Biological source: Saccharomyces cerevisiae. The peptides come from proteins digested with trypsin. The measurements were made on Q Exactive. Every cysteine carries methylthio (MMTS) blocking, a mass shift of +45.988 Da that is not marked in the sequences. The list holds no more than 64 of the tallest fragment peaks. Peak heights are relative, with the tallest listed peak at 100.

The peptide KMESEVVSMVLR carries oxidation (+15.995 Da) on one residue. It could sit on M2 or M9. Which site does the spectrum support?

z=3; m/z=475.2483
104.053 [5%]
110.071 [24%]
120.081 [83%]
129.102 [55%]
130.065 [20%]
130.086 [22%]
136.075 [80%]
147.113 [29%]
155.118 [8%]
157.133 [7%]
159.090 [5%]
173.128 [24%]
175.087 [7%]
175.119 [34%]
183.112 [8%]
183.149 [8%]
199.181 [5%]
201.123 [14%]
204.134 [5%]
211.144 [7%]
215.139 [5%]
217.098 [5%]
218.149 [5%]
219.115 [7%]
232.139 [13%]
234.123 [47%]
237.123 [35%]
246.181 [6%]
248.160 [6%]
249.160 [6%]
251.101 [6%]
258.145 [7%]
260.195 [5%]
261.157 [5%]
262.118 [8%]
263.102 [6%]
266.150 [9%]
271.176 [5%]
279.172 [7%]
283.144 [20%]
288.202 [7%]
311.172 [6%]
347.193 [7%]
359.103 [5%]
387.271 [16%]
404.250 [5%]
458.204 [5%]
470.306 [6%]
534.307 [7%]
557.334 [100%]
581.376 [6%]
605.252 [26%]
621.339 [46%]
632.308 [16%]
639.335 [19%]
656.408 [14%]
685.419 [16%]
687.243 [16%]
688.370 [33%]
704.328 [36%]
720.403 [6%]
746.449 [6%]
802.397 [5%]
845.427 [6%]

M9 is the site: KMESEVVSM(ox)VLR. When tested against y4 at 534.307, y5 at 621.339 and b6 at 704.328, the placement at M9 holds and the placement at M2 does not.

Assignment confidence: confident, 99%
Annotation: 175.119 (y1) | 288.202 (y2) | 387.271 (y3) | 534.307 (y4) | 621.339 (y5) | 311.172 (y5(2+)) | 720.403 (y6) | 704.328 (b6) | 271.176 (y2-17) | 470.306 (y4-64) | 279.172 (y5-64(2+)) | 656.408 (y6-64) | 458.204 (b4-18) | 104.053 (imm M)